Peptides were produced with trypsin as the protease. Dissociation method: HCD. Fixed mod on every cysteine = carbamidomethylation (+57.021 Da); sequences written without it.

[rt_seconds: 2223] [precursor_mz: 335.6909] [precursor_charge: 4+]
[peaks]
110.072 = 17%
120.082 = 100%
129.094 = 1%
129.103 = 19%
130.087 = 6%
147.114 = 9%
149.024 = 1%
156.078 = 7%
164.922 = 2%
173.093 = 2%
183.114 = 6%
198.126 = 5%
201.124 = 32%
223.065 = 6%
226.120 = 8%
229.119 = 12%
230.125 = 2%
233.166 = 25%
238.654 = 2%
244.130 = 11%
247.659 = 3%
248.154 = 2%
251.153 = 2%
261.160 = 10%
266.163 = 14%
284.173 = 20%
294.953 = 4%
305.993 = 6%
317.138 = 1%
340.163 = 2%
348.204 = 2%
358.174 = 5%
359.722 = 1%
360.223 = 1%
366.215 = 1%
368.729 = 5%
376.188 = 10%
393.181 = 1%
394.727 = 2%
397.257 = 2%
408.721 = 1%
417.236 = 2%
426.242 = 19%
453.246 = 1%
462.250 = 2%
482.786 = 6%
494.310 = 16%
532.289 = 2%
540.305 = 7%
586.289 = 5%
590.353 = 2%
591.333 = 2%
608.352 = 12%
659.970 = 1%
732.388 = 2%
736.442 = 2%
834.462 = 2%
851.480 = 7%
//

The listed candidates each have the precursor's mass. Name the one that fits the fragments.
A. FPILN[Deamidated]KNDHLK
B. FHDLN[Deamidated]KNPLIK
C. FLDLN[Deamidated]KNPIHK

Answer: C

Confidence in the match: secure
Ion assignments: {"120.08": "imm. F", "201.12": "internal LD-CO", "233.17": "a2+", "284.17": "y2+", "129.10": "y1-H2O+", "426.24": "y7++", "110.07": "imm. H", "494.31": "y4+", "266.16": "y2-H2O+", "608.35": "y5+", "229.12": "internal LD", "244.13": "internal N[Deamidated]K", "376.19": "b3+", "261.16": "b2+", "147.11": "y1+", "851.48": "y7+", "130.09": "y1-NH3+", "482.79": "y8++", "368.73": "y6++", "586.29": "b5-H2O+", "358.17": "b3-H2O+", "247.66": "y4++", "736.44": "y6+", "348.20": "internal PIH", "591.33": "y5-NH3+", "397.26": "y3+", "251.15": "internal IH", "732.39": "b6+", "462.25": "internal NPIH", "230.13": "internal LD M+1"}